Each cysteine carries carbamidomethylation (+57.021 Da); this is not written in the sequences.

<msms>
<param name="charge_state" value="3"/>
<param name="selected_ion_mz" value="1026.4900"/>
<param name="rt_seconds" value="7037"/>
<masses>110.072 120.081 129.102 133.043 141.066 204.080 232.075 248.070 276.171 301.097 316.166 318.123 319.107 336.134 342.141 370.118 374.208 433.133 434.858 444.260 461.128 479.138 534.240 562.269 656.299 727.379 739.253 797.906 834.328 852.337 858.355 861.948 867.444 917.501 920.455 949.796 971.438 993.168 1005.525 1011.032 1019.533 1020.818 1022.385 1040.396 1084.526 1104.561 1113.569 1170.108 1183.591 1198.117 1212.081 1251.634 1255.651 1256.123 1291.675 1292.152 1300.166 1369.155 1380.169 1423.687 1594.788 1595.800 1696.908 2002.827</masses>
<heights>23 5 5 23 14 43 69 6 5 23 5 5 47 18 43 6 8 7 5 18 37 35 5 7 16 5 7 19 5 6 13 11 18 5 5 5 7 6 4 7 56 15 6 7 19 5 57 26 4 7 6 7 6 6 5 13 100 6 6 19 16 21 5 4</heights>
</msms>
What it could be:
* CASCPYLGMPAFKPGEKVLLSDSNLHDA (99%)
PTMs: only the fixed ones; Molecular formula: C134H209N35O42S3; Calculated mass: 3076.4456 Da; Explained intensity: 84%; Source protein: Anamorsin (CIAPIN1, Q6FI81); Location: 285-312; Precursor neutral mass: 3076.448 Da; Order not fixed by the main ion series: C1-A2, G8-M9, P10-F12, P14-K17, S21-D22, S23-L25, H26-A28
Annotated peaks: y3 = 342.141 | y6 = 656.299 | y8 = 858.355 | y9 = 971.438 | y10 = 1084.526 | y11 = 1183.591 | y15 = 1594.788 | y15 2+ = 797.906 | y16 2+ = 861.948 | y19 2+ = 1019.533 | y21 2+ = 1113.569 | y22 2+ = 1170.108 | y23 2+ = 1251.634 | y24 2+ = 1300.166 | y25 2+ = 1380.169 | y25 3+ = 920.455 | y26 2+ = 1423.687 | b2 = 232.075 | b3 = 319.107 | b4 = 479.138 | b6 = 739.253 | b7 = 852.337 | b9 = 1040.396 | y19-NH3 2+ = 1011.032 | y21-H2O 2+ = 1104.561 | b3-H2O = 301.097 | b4-H2O = 461.128 | b7-H2O = 834.328 | b9-H2O = 1022.385 | a1 = 133.043 | a2 = 204.080 | prec-NH3 3+ = 1020.818 | int(SC) = 248.070 | int(FK) = 276.171 | int(PAF) = 316.166 | int(PYL) = 374.208 | int(PAFK) = 444.260 | int(CPYL) = 534.240 | int(PYLGM) = 562.269 | immonium H = 110.072 | immonium F = 120.081 | y15 iso1 = 1595.800

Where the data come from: Sampled organism(s): Homo sapiens. Conditions of this sample: strain: K562; material: cytoplasmic fraction; extract: total protein; method: nanoLC-MS/MS Q Exactive Plus, data-dependent; fraction: unfractionated. The method of fragmentation was HCD.